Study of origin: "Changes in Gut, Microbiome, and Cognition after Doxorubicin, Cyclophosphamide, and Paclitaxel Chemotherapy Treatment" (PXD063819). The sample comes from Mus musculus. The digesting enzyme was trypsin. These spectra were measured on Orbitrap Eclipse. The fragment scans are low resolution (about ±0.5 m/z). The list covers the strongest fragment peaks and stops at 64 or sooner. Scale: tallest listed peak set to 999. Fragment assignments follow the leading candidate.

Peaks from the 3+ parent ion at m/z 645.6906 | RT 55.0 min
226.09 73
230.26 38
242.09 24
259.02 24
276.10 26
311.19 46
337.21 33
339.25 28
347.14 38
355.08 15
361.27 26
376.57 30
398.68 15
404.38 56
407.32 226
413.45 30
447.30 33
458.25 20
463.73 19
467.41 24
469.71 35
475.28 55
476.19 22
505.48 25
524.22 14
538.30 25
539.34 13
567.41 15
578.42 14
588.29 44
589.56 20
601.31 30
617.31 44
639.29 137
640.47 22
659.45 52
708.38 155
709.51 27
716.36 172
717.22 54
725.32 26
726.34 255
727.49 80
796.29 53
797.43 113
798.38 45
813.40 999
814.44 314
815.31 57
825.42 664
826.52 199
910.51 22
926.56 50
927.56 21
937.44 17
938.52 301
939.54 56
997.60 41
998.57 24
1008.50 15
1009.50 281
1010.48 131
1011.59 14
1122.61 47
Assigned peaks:
276.10: y(2)
347.14: y(3)
475.28: y(4)
588.29: y(5)
659.45: y(6)
716.36: y(7)
813.40: y(8)
407.32: y(8)++
926.56: y(9)
997.60: y(10)
361.27: b(1)
639.29: b(3)
726.34: b(4)
825.42: b(5)
938.52: b(6)
1009.50: b(7)
1122.61: b(8)
708.38: b(4)-H2O
601.31: b(9)-H2O++
797.43: a(5)
910.51: a(6)
476.19: y(4) M+1
640.47: b(3) M+1
709.51: b(4)-H2O M+1
717.22: y(7) M+1
727.49: b(4) M+1
814.44: y(8) M+1
826.52: b(5) M+1
927.56: y(9) M+1
939.54: b(6) M+1
998.57: y(10) M+1
1010.48: b(7) M+1
Rank 1: [TMT6plex]-MYDSVLALPGALQATR [0.99]
Elemental formula: C83[13C]4H144N21[15N]O25S | Monoisotopic mass: 1934.0498 Da | Precursor error: +0.1 ppm | Share of listed intensity explained: 83% | Bonds covered: 13 of 15 | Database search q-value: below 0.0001 | From protein: Claudin-7 (Cldn7, Q9Z261) | Order taken from the database: Y2-D3, T15-R16